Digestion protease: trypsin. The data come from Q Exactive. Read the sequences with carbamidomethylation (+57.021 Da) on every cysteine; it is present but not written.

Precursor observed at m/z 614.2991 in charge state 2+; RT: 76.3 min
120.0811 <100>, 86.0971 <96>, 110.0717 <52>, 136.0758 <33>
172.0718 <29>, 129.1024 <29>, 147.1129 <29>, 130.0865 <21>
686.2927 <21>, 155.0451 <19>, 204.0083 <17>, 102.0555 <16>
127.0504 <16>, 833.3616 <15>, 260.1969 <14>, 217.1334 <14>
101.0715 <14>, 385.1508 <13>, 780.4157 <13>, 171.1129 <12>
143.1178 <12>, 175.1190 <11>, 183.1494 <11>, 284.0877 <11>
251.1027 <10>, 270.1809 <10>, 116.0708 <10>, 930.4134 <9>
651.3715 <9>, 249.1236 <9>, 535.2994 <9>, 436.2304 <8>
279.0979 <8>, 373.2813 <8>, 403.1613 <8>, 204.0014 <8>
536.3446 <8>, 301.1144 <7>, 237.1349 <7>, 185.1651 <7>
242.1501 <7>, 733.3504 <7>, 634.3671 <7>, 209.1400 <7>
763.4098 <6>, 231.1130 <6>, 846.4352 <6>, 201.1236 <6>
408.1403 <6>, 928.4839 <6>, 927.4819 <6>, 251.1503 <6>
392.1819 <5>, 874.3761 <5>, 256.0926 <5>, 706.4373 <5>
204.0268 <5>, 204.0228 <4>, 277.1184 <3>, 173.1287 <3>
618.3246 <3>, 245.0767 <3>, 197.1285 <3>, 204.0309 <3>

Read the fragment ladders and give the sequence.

From precursor m/z 614.2991 and charge 2+, the neutral mass comes to 1226.584 Da.

y series, reading in from the C-terminus, initial value water plus a proton (19.018):
y1 147.1129: +128.0951 = K
y2 260.1969: +113.0840 = L/I
y3 373.2813: +113.0844 = L/I
y4 536.3446: +163.0633 = Y
y5 651.3715: +115.0269 = D
y6 780.4157: +129.0442 = E
y7 927.4819: +147.0662 = F
How far from the last y ion to MH+? 300.11 = maybe H + Y, or N + W; order not shown

The b series goes from the N-terminus, and its starting value is a proton (1.007):
b2 172.0718: +171.0645 = maybe G + N; order not shown
b3 301.1144: +129.0426 = E

What the steps support is {171.0645}EFEDYLLK; they leave the rest open. L stands for leucine or isoleucine, which have the same mass.

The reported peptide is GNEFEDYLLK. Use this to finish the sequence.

171.0645: GN, 171.064 by calculation
The peptide's calculated mass is 1226.582 Da.

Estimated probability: 0.99
Fragment assignments: 147.1129 -> y1 +K, 260.1969 -> y2 +L, 373.2813 -> y3 +L, 536.3446 -> y4 +Y, 651.3715 -> y5 +D, 780.4157 -> y6 +E, 927.4819 -> y7 +F, 172.0718 -> b2 +GN, 301.1144 -> b3 +E, 129.1024 -> y1-H2O, 130.0865 -> y1-NH3, 155.0451 -> b2-NH3, 284.0877 -> b3-NH3, 245.0767 -> int(ED), 249.1236 -> int(EF-CO), 251.1027 -> int(DY-CO), 277.1184 -> int(EF), 279.0979 -> int(DY), 392.1819 -> int(DYL), 408.1403 -> int(EDY), 86.0971 -> imm. L/I, 102.0555 -> imm. E, 120.0811 -> imm. F, 136.0758 -> imm. Y, 928.4839 -> y7 13C